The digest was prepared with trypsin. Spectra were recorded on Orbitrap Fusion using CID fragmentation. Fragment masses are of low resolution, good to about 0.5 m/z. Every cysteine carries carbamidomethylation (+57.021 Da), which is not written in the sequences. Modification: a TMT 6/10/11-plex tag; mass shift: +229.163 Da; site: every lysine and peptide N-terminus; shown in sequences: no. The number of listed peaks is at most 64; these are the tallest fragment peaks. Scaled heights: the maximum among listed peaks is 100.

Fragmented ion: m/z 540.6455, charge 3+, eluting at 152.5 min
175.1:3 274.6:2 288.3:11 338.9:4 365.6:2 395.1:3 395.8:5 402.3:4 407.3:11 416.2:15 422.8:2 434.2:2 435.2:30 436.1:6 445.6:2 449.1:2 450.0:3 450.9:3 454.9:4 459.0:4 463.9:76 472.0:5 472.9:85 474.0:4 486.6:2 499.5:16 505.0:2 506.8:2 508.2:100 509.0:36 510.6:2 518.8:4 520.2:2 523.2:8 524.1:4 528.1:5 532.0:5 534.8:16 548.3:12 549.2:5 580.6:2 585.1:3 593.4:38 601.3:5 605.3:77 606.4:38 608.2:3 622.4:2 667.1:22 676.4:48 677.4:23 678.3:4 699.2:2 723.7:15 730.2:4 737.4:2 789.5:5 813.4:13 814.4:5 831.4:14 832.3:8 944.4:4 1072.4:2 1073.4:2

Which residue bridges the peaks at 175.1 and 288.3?
Subtraction gives 113.2, which matches the residue mass of leucine or isoleucine (L/I) (113.1).

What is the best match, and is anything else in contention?
ELEETLAGLFIR (prob. 0.99)

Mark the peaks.
m/z 175.1: y1
m/z 288.3: y2
m/z 338.9: y6^2
m/z 395.1: y7^2
m/z 416.2: b5^2
m/z 435.2: y3
m/z 436.1: y3 M+1
m/z 463.9: b6-18^2
m/z 472.9: b6^2
m/z 508.2: b7^2
m/z 534.8: parent-18^3
m/z 548.3: y4
m/z 549.2: y4 M+1
m/z 593.4: b9^2
m/z 601.3: b3
m/z 605.3: y5
m/z 606.4: y5 M+1
m/z 667.1: b10^2
m/z 676.4: y6
m/z 677.4: y6 M+1
m/z 723.7: b11^2
m/z 730.2: b4
m/z 789.5: y7
m/z 813.4: b5-18
m/z 814.4: b5-18 M+1
m/z 831.4: b5
m/z 832.3: b5 M+1
m/z 944.4: b6
m/z 1072.4: b8
m/z 1073.4: b8 M+1

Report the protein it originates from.
Uncharacterized protein (PAPYR_652, A0ABQ8UVQ0), residues 164 to 175.

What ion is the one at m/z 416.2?
m/z 416.2 corresponds to b5^2, i.e. the first 5 residues (ELEET), charge 2+.